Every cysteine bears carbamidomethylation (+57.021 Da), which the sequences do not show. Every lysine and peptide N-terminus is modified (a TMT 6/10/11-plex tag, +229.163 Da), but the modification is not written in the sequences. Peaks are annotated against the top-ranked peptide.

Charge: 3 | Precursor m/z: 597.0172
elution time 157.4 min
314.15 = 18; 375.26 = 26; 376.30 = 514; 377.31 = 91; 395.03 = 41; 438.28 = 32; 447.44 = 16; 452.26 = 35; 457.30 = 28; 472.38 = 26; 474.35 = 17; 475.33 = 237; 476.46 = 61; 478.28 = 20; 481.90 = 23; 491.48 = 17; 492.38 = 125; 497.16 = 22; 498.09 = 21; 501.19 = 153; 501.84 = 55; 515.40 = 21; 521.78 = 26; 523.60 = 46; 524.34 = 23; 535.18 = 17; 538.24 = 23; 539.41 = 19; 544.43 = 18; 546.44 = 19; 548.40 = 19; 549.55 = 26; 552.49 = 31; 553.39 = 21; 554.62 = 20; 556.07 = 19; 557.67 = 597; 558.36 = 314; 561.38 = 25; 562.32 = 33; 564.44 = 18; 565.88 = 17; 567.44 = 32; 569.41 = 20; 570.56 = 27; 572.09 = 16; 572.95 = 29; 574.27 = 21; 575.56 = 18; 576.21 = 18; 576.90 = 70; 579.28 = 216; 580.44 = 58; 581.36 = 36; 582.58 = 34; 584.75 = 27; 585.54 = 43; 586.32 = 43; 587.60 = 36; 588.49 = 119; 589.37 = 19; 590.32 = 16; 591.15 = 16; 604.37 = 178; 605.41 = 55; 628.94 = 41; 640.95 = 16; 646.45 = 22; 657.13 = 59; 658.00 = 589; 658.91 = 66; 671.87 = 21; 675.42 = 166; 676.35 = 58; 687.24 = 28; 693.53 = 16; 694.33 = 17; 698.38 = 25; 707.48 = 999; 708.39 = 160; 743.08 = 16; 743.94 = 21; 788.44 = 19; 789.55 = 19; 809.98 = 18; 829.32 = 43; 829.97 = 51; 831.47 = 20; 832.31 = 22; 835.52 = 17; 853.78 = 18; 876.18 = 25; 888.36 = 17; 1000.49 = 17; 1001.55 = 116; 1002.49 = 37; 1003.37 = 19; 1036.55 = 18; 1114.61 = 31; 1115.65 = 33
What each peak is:
mz,ion
376.30,y1
475.33,y2
604.37,y3
675.42,y4
552.49,y8^2+
1001.55,b7
501.19,b7^2+
1114.61,b8
557.67,b8^2+
658.00,b10^2+
707.48,b11^2+
457.30,y2-H2O
492.38,b7-H2O^2+
377.31,y1 isotope
476.46,y2 isotope
605.41,y3 isotope
676.35,y4 isotope
1002.49,b7 isotope
Rank 1: S(+27.99)LDLDSIIAEVK
Match probability: 0.80
Runners-up: none in contention

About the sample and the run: Origin (species): Homo sapiens. OCI-AML3 cells treated with inhibitors and metabolically labelled with 17-octadecynoic acid (17-ODYA); click-chemistry enrichment of palmitoylated proteins, digestion, likely isobaric multiplexing; Orbitrap Fusion/Fusion Lumos LC-MS/MS. Conditions of this sample: strain: OCI-AML3; material: cells. The proteins were cleaved with trypsin. Fragmentation used: CID. MS2 resolution: low (0.5 m/z tolerance).